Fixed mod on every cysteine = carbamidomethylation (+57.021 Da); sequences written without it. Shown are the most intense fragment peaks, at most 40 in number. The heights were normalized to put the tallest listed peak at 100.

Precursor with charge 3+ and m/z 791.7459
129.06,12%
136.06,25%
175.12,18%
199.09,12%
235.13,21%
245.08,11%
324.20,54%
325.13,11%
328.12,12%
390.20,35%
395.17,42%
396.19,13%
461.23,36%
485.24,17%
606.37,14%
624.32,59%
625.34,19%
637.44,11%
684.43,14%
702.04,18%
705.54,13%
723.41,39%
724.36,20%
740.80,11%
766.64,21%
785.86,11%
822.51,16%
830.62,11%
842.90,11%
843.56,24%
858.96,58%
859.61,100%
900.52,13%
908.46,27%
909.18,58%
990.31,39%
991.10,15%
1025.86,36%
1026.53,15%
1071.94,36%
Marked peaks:
  136.06 immonium Y
  175.12 y1
  324.20 b3
  395.17 b4
  396.19 b4 isotope
  485.24 y3
  606.37 y15 3+
  624.32 b11 2+
  637.44 y10 2+
  702.04 y11 2+
  766.64 y12 2+
  785.86 precursor-H2O 3+
  830.62 y13 2+
  858.96 y14 2+
  908.46 y15 2+ or y7-H2O
  990.31 y16 2+
  1025.86 y17 2+
  1026.53 b18 2+
Potential peptides: {"[Gln->pyro-Glu]-QLVAYVGKEEFLSGLRDYFR": "99%"}
Formula: C111H165N27O31
Monoisotopic mass: 2372.2165 Da
Precursor error: -0.3 ppm
Share of listed intensity explained: 48%
From protein: Aminopeptidase N (MSMEI_4573, I7FI17)
Taxon: Mycolicibacterium smegmatis
Measured neutral mass: 2372.216 Da
Order not shown by the fragments: Q1-V3, L12-D17

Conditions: Sample organism: Mycolicibacterium smegmatis. Sample conditions: material: whole cells; medium: Middlebrook 7H9; time: mid-exponential phase (OD600 0.8); genotype: nagA deletion mutant. Protease for the digest: trypsin. Instrument of acquisition: Orbitrap Fusion. Fragment m/z values are accurate only to about 0.5.